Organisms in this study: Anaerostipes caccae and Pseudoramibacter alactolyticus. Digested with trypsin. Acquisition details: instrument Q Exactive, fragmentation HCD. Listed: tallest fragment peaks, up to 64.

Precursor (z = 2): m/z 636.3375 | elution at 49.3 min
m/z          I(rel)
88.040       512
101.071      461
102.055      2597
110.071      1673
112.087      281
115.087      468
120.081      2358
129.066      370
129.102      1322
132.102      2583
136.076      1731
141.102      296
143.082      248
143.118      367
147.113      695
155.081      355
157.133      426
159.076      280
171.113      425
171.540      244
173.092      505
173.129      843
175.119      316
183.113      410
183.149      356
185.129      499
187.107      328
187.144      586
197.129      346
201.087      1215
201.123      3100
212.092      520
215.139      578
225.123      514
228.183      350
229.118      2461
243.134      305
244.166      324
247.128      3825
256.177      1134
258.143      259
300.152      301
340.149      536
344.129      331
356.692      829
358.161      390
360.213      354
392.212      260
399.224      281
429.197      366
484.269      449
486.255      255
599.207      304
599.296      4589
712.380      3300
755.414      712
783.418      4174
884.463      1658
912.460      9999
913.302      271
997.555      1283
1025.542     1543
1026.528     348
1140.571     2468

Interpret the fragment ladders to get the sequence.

The uncharged mass of the precursor at m/z 636.3375 (2+) is 1270.660 Da.

y series from the C-terminal end, starting value H2O + H+ (19.018):
y1 132.102: +113.084 = L/I
y2 247.128: +115.026 = D
y3 360.213: +113.085 = L/I
Last y ion to whole peptide (MH+): 911.45 = an unassigned stretch

b ladder, read from the N-terminal end, beginning with a proton (1.007):
b2 256.177: +255.170 = a gap that could be R + V
b4 484.269: +228.092 = a gap that could be D + L/I, or E + V, or M + P, or N + N
b5 599.296: +115.027 = D
b6 712.380: +113.084 = L/I
b7 783.418: +71.038 = A
b8 912.460: +129.042 = E
b9 1025.542: +113.082 = L/I
b10 1140.571: +115.029 = D
From the end of the b ladder to the whole peptide (MH+, less water): 113.09 = L/I

Combined: <255.170><228.092>DLAELDL. These steps give only the mass of each gap. L is written for L/I.

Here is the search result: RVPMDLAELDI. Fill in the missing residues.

255.170 = RV (calculated 255.170)
228.092 = PM (calculated 228.093)
Its calculated mass is 1270.659 Da, and the precursor gives 1270.660.

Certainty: 99%
Peak labels:
y1: 132.102
y2: 247.128
y3: 360.213
b2: 256.177
b4: 484.269
b5: 599.296
b5 2+: 300.152
b6: 712.380
b6 2+: 356.692
b7: 783.418
b7 2+: 392.212
b8: 912.460
b9: 1025.542
b10: 1140.571
y2-H2O: 229.118
a2: 228.183
a8: 884.463
a9: 997.555
internal LA-CO: 157.133
internal AE-CO: 173.092
internal LA: 185.129
internal VP: 197.129
internal AE: 201.087
internal EL-CO: 215.139
internal EL-H2O: 225.123
internal EL: 243.134
internal ELD-H2O: 340.149
internal PMD: 344.129
internal ELD: 358.161
internal DLAE: 429.197
Imm-D: 88.040
Imm-E: 102.055
Imm-R-NH3: 112.087